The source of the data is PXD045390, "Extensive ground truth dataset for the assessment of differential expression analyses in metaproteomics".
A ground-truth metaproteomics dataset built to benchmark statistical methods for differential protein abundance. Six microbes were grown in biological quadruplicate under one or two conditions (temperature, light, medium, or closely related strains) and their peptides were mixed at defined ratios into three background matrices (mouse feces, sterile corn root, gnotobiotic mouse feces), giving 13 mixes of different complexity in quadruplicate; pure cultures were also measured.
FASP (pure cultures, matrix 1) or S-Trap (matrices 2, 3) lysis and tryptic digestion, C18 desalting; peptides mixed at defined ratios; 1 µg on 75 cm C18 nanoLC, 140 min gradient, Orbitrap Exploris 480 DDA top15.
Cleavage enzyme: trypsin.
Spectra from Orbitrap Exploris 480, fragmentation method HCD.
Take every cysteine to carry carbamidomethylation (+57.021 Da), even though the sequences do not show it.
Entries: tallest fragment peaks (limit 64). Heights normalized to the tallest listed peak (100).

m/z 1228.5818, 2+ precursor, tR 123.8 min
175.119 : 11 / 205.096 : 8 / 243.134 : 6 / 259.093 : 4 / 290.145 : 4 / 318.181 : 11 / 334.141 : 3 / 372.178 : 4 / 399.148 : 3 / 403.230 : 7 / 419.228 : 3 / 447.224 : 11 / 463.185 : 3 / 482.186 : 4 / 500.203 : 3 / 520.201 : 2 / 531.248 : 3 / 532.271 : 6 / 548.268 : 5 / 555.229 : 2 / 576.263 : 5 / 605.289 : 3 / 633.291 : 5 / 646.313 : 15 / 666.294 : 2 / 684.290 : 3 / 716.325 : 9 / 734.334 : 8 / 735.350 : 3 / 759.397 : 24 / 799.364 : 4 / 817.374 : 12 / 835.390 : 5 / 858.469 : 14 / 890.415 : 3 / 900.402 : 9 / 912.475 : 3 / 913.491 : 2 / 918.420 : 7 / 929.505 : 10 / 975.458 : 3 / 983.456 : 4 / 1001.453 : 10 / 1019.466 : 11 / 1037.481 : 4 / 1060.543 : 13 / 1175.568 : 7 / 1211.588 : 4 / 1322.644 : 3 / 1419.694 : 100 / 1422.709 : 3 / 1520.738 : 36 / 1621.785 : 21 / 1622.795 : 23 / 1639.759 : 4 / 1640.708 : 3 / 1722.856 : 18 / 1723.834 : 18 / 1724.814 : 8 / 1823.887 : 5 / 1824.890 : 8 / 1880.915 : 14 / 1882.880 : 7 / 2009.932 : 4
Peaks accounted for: 175.12 (y1); 205.10 (b2); 243.13 (IE internal); 259.09 (EE internal); 290.15 (y2); 318.18 (b3); 372.18 (IEE internal); 403.23 (y3); 419.23 (a4); 447.22 (b4); 532.27 (y4); 548.27 (a5); 576.26 (b5); 605.29 (a6); 633.29 (b6); 646.31 (y5); 716.33 (b7-18); 734.33 (b7); 759.40 (y6); 817.37 (b8-18); 835.39 (b8); 858.47 (y7); 912.48 (y8-17); 918.42 (b9-18); 929.51 (y8); 1019.47 (b10-18); 1037.48 (b10); 1060.54 (y9); 1175.57 (y10); 1322.64 (y11); 1419.69 (y12); 1520.74 (y13); 1621.79 (y14); 1622.80 (y14 13C); 1722.86 (y15); 1823.89 (y16); 1824.89 (y16 13C); 1880.92 (y17); 2009.93 (y18)
Candidate sequences:
1. GFIEEGTTTTPFDMAVLNELDR 99%
Molecular formula: C107H166N26O38S
Monoisotopic mass: 2455.1577 Da
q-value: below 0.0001
Precursor neutral mass: 2455.149 Da
Order not fixed by the main ion series: G1-F2